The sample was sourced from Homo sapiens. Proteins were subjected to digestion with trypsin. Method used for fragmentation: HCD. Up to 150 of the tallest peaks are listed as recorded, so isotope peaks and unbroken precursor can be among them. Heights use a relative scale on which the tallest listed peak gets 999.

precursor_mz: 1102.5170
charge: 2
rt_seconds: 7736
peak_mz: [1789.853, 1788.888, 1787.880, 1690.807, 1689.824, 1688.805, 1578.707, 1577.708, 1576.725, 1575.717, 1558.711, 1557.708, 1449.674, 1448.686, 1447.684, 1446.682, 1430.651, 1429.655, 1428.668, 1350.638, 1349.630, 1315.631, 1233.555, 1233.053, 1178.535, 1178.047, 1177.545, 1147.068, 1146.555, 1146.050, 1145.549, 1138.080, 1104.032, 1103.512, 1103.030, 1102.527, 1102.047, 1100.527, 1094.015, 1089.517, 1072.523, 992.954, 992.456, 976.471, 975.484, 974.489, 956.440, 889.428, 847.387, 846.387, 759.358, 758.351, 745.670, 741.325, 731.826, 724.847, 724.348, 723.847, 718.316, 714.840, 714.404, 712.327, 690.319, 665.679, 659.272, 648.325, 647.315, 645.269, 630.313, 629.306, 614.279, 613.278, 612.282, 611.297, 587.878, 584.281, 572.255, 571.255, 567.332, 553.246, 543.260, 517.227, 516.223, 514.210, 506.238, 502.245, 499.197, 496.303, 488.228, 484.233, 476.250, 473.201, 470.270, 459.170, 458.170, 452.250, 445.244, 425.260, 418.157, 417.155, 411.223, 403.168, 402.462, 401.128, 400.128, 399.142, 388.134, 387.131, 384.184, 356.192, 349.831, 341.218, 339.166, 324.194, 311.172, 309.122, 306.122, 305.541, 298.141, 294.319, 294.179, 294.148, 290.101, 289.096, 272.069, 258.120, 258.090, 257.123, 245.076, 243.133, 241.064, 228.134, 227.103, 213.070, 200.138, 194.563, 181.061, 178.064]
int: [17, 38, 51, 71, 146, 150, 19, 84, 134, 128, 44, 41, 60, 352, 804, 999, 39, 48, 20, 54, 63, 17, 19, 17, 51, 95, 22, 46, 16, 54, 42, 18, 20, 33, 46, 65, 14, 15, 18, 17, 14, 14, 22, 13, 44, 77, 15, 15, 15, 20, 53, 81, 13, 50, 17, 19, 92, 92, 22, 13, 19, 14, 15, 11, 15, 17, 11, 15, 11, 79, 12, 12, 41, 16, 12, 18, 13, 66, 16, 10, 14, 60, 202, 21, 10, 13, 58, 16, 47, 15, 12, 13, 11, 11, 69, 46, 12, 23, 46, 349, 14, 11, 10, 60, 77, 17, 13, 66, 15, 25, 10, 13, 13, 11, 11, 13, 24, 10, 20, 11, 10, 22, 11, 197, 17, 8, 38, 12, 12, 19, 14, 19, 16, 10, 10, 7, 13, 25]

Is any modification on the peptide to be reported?
Yes, report carbamidomethylation on C1.

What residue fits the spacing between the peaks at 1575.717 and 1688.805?
It works out to 113.088, which fits leucine or isoleucine (L/I) (residue mass 113.084).

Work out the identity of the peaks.
425.260 y3 +HLR, 496.303 y4 +A, 567.332 y5 +A, 714.404 y6 +F, 974.489 y8 +EM, 1089.517 y9 +D, 1349.630 y11 +PY, 1446.682 y12 +P, 723.847 y12++, 1575.717 y13 +E, 1688.805 y14 +L, 1787.880 y15 +V, 289.096 b2 +C[+57.0215]Q, 417.155 b3 +Q, 516.223 b4 +V, 629.306 b5 +L, 758.351 b6 +E, 1428.668 y12-H2O, 1429.655 y12-NH3, 714.840 y12-H2O++, 1557.708 y13-H2O, 1558.711 y13-NH3, 272.069 b2-NH3, 399.142 b3-H2O, 400.128 b3-NH3, 499.197 b4-NH3, 611.297 b5-H2O, 612.282 b5-NH3, 741.325 b6-NH3, 488.228 a4, 1094.015 precursor-NH3++, 200.138 int. QV-CO, 227.103 int. EP, 228.134 int. QV, 243.133 int. LE, 245.076 int. DE, 257.123 int. QQ, 341.218 int. QVL, 356.192 int. QQV, 473.201 int. PPYD, 290.101 b2 isotope, 418.157 b3 isotope, 517.227 b4 isotope, 630.313 b5 isotope, 724.348 y12++ isotope, 724.847 y12++ 2nd isotope, 759.358 b6 isotope, 975.484 y8 isotope, 1350.638 y11 isotope, 1430.651 y12-NH3 isotope, 1447.684 y12 isotope, 1448.686 y12 2nd isotope, 1576.725 y13 isotope, 1788.888 y15 isotope

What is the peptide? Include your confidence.
1) C[+57.0215]QQVLEPPYDEMFAAHLR, 0.99

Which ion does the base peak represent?
The peak at m/z 1446.682 is assigned to y12, which represents the last 12 residues (PPYDEMFAAHLR), charge 1+.

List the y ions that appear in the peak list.
y3, y4, y5, y6, y8, y9, y11, y12, y13, y14 and y15.